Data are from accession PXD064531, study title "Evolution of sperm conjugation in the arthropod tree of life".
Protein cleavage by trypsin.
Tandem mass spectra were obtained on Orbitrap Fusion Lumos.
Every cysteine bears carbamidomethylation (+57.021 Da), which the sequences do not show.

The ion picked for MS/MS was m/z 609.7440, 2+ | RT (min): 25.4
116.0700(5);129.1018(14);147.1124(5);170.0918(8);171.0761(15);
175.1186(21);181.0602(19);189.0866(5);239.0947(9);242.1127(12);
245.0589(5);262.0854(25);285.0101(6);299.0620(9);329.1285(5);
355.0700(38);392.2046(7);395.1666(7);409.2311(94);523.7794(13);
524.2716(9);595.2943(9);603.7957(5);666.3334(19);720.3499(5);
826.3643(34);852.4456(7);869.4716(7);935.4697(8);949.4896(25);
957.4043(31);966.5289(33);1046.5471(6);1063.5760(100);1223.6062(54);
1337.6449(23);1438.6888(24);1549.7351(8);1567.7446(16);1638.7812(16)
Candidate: NM[Oxidation]MCAADPHR (confidence 0.99)
Modified residues: oxidation on M2 | Share of listed intensity explained: 33% | Cleavages seen: 6 of 9 | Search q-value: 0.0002
Assigned peaks: [(175.12, "y1"), (245.06, "b2-NH3"), (262.09, "b2"), (329.13, "b3-CH4SO"), (392.20, "y3-NH3"), (409.23, "y3"), (595.29, "y5"), (666.33, "y6"), (826.36, "y7"), (957.40, "y8")]